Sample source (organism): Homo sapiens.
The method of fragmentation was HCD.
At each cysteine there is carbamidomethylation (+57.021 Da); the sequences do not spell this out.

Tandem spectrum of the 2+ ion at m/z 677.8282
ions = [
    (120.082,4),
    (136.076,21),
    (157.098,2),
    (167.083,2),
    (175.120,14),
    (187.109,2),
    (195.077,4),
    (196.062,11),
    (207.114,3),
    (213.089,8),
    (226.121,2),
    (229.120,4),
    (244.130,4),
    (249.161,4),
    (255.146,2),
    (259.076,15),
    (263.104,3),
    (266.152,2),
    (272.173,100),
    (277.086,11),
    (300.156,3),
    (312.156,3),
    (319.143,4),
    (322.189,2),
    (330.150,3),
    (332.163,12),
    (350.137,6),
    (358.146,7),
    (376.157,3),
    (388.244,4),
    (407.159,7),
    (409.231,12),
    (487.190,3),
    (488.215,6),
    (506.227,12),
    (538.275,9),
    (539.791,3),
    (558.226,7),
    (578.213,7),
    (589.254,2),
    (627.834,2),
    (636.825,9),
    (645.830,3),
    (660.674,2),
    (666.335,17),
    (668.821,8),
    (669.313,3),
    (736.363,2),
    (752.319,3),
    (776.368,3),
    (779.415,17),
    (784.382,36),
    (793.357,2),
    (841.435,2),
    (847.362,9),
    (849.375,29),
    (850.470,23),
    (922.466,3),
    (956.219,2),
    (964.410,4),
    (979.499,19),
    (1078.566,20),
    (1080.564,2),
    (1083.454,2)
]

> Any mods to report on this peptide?
Yep: oxidation on M2.

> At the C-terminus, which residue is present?
R = arginine.

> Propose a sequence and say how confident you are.
EM[+15.9949]VEALQEHPR
Conf.: confident

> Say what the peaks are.
272.17	y2
1078.57	y9
979.50	y8
666.34	y5
779.42	y6
259.08	b2-18
175.12	y1
409.23	y3
277.09	b2
538.28	y4
668.82	precursor-18^2
213.09	b2-64
358.15	b3-18
558.23	b5-18
229.12	int VE
487.19	b4-18
645.83	precursor-64^2
539.79	y9^2
376.16	b3
300.16	int VEA
669.31	precursor-17^2
312.16	b3-64
255.15	y2-17